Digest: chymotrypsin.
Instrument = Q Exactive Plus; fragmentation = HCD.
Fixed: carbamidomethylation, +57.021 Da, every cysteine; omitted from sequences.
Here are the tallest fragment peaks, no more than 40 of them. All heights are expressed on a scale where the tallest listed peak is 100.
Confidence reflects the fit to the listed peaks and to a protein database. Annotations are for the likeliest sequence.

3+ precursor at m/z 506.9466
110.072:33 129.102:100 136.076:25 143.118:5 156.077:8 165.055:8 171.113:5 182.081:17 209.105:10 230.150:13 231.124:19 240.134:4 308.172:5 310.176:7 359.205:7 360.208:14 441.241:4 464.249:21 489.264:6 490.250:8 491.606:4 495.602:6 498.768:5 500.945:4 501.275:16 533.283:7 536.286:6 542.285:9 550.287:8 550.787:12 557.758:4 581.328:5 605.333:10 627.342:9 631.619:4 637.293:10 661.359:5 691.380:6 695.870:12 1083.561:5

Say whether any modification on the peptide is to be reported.
No, none to report.

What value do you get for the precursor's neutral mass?
Taking the proton mass 1.00728 off the m/z and then multiplying by 3 gives 1517.818 Da.

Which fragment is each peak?
y1 182.08, y2 310.18, y5 581.33, y9^2 498.77, y10 1083.56, y10^2 542.29, y12^2 627.34, y13^2 695.87, y13^3 464.25, b12^2 605.33, y10-18^2 533.28, precursor-18^3 500.95, precursor-17^3 501.28, internal HAV 308.17, imm(H) 110.07, imm(Y) 136.08

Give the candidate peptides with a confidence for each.
KHAVSEGTKAVTKY
Estimated probability: 0.99
Next best: nothing close